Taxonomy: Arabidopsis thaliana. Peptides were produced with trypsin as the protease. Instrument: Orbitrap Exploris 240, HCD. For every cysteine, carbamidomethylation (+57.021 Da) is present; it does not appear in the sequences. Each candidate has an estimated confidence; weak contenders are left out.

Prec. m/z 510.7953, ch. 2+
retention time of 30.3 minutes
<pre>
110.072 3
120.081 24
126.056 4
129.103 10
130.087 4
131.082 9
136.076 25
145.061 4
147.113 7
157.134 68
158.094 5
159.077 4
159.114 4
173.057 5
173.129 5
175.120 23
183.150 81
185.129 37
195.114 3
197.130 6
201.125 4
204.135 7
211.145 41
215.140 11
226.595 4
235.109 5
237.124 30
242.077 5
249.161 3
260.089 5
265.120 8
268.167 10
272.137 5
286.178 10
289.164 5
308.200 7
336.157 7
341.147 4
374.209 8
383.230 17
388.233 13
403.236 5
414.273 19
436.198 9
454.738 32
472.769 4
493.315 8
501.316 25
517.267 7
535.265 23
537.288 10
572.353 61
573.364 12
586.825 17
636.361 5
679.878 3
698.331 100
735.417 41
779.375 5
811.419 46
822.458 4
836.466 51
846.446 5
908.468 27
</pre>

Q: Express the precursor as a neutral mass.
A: Result 1019.576 Da; calc: (m/z − 1.00728) × 2.

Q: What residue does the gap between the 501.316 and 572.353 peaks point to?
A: Measured gap 71.037 versus residue mass 71.037: a match to alanine (A).

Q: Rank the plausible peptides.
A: ALTYAIVNR (99%)

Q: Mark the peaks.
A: y1 175.12 | y2 289.16 | y3 388.23 | y4 501.32 | y5 572.35 | y6 735.42 | y7 836.47 | b2 185.13 | b3 286.18 | y1-NH3 158.09 | y2-NH3 272.14 | b3-H2O 268.17 | a2 157.13 | internal TYA 336.16 | Y immonium 136.08
Likely interfering peptide: IPIYVTCR, 2+, precursor 511.28. Ions: b2 211.15 | y3 436.20 | y4 535.27 | y5 698.33 | y6 811.42 | y7 908.47